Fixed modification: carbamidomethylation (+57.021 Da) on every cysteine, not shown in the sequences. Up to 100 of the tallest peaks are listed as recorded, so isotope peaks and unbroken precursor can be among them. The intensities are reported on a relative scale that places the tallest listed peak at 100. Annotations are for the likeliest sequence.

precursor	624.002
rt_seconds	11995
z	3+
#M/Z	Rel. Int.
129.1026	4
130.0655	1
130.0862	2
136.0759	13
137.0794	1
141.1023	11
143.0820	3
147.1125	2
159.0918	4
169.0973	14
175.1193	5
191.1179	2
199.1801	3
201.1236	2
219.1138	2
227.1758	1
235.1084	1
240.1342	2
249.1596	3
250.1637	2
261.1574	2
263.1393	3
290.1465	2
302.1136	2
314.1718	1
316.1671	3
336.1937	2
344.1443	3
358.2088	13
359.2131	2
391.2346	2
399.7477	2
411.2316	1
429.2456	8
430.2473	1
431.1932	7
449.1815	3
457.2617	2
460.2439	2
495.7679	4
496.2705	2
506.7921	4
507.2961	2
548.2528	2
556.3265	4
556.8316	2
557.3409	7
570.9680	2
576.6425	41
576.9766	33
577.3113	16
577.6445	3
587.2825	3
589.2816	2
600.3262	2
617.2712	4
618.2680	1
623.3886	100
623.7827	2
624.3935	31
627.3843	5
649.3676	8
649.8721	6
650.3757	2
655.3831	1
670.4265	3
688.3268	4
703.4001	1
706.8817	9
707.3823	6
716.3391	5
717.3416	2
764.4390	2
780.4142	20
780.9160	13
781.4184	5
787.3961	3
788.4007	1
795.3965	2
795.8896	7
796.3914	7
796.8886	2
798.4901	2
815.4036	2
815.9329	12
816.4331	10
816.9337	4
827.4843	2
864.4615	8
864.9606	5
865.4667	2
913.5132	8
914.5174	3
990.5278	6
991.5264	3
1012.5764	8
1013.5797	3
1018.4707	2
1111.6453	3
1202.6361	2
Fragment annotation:
147.1125 y1
261.1574 y3
358.2088 y4
429.2456 y5
557.3409 y6
670.4265 y7
798.4901 y8
399.7477 y8²⁺
913.5132 y9
457.2617 y9²⁺
1012.5764 y10
506.7921 y10²⁺
1111.6453 y11
556.3265 y11²⁺
649.3676 y12²⁺
706.8817 y13²⁺
780.4142 y14²⁺
815.9329 y15²⁺
864.4615 y16²⁺
576.6425 y16³⁺
600.3262 y17³⁺
143.0820 b2
240.1342 b3
129.1026 y1-H2O
130.0862 y1-NH3
391.2346 y8-NH3²⁺
314.1718 int. VVD
316.1671 int. PAF
431.1932 int. PAFD
449.1815 int. FDW
548.2528 int. FDWV
617.2712 int. PAFDW
716.3391 int. PAFDWV
159.0918 immonium W
359.2131 y4+i
430.2473 y5+i
507.2961 y10²⁺+i
556.8316 y11²⁺+i
576.9766 y16³⁺+i
577.3113 y16³⁺+2i
577.6445 y16³⁺+3i
649.8721 y12²⁺+i
650.3757 y12²⁺+2i
707.3823 y13²⁺+i
717.3416 int. PAFDWV+i
780.9160 y14²⁺+i
781.4184 y14²⁺+2i
816.4331 y15²⁺+i
816.9337 y15²⁺+2i
864.9606 y16²⁺+i
865.4667 y16²⁺+2i
914.5174 y9+i
1013.5797 y10+i
Matches:
1) AAPAFDWVVDQLKAPGGK (very strong)
Molecular formula: C87H132N22O24; Theoretical neutral mass: 1868.9785 Da; Share of listed intensity explained: 54%; Cleavages seen: 16 of 17; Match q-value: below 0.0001; Observed mass: 1868.984 Da; Order taken from the database: none

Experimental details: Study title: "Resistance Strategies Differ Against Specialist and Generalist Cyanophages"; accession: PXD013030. Recorded for this sample: organism: Synechococcus; treatment: cyanophage infection. Proteins were proteolysed with trypsin. Instrument: Q Exactive; fragmentation: HCD.